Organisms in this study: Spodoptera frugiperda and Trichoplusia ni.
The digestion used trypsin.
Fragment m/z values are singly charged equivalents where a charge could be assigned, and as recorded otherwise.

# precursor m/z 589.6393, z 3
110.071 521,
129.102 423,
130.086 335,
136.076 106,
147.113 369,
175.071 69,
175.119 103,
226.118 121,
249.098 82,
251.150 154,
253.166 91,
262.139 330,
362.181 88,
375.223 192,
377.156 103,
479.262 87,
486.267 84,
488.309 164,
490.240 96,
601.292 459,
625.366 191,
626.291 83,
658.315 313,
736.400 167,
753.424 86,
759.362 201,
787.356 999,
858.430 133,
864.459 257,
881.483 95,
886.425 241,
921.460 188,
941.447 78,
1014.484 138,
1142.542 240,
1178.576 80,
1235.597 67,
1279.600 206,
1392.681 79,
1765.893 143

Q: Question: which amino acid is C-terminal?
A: K = lysine.

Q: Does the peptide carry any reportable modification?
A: No reportable modification.

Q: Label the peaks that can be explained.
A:
- immonium H, 110.071
- y1-H2O, 129.102
- y1-NH3, 130.086
- y1, 147.113
- int(HL), 251.150
- b2-NH3, 253.166
- y2, 262.139
- y3, 375.223
- int(HLLD), 479.262
- b4, 486.267
- y4, 488.309
- b5, 601.292
- y5, 625.366
- b6, 658.315
- y6-NH3, 736.400
- y6, 753.424
- a7, 759.362
- b7, 787.356
- a8, 858.430
- y7-NH3, 864.459
- y7, 881.483
- b8, 886.425
- b9, 1014.484
- b10, 1142.542
- b11, 1279.600
- b12, 1392.681

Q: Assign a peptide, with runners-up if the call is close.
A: IRDTDGEVQQHLLDK, probability 0.99

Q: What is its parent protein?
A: Calcium-transporting ATPase (LOC113498289, A0A7E5W0D9, Trichoplusia ni), residues 732 to 746.

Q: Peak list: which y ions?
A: y1, y2, y3, y4, y5, y6 and y7.

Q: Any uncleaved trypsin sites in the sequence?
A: Number missed: 1, directly after R2.